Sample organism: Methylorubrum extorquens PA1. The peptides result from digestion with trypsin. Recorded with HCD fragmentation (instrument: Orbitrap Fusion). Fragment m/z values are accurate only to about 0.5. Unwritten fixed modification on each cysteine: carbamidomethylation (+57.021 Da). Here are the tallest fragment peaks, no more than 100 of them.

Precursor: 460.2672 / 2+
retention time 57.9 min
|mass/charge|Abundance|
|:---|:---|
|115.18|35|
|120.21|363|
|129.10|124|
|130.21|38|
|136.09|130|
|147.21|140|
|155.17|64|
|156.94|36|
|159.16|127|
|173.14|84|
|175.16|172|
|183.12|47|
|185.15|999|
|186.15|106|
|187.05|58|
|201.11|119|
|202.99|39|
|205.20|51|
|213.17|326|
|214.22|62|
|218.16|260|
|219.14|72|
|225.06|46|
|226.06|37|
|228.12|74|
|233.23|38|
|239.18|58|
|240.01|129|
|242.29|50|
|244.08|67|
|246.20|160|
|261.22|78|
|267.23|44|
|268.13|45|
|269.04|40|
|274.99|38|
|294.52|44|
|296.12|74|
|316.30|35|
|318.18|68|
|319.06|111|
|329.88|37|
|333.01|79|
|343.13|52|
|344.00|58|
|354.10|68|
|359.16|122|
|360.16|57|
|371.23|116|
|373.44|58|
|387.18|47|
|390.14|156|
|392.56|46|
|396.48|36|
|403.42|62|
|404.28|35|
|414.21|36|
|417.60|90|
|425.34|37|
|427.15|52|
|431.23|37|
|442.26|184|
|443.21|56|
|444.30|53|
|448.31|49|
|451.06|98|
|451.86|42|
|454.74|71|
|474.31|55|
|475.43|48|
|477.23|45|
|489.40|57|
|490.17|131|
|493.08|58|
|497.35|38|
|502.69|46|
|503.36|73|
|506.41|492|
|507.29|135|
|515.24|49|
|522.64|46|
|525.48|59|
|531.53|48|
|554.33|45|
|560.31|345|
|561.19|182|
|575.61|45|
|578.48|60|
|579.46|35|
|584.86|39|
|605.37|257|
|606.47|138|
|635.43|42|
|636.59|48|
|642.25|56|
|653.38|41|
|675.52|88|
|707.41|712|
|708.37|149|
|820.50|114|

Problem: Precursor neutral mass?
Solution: That works out to 918.520 Da: (m/z − 1.00728) × 2.

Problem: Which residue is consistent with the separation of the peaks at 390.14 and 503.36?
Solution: Peak-to-peak difference 113.22; matches leucine or isoleucine (L/I), residue mass 113.08.

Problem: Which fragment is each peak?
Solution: y1+ = 147.21; y2+ = 218.16; y4+ = 390.14; y5+ = 503.36; y6+ = 560.31; y7+ = 707.41; y8+ = 820.50; b2+ = 213.17; y1-H2O+ = 129.10; y2-NH3+ = 201.11; a2+ = 185.15; imm F = 120.21; y7+ iso1 = 708.37

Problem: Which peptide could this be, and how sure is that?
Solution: VLFGLGDAK
Conf.: 99%
Other candidates: -